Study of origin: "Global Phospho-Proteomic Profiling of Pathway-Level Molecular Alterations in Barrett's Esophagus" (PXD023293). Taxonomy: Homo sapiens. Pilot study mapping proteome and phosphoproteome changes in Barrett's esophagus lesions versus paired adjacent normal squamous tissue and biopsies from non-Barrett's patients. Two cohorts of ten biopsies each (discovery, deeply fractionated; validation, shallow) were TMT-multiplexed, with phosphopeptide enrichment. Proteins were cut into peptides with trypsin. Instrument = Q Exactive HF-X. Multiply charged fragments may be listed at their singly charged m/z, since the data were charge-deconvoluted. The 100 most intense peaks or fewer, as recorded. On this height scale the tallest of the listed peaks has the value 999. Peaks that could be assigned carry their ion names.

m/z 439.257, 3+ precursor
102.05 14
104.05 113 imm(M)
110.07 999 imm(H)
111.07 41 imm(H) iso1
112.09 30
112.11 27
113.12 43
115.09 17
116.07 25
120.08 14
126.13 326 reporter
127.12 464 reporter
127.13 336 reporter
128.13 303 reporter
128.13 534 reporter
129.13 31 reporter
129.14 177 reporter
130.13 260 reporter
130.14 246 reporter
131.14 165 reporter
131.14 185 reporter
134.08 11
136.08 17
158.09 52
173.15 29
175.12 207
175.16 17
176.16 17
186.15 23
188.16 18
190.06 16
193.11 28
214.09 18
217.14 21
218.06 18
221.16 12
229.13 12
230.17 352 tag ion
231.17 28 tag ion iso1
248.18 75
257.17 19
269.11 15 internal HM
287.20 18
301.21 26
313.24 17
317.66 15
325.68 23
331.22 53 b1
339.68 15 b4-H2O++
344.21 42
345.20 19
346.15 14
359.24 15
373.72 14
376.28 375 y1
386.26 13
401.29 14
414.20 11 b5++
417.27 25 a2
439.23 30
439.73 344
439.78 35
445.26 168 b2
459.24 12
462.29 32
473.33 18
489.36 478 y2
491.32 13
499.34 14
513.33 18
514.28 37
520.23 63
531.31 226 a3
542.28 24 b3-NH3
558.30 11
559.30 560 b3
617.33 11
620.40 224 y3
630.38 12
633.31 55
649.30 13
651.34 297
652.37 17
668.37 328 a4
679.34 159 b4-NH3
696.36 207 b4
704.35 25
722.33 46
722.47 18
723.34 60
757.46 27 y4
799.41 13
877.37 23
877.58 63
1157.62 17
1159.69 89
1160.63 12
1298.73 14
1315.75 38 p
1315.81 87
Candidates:
  [TMT6plex]-TNNHMLK[TMT6plex] [99%]
Mods: a TMT 6/10/11-plex tag on the N-terminus and a TMT 6/10/11-plex tag on K7
Calculated monoisotopic mass: 1314.7484 Da
Intensity explained: 75%
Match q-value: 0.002
Species: Homo sapiens
Observed mass: 1314.749 Da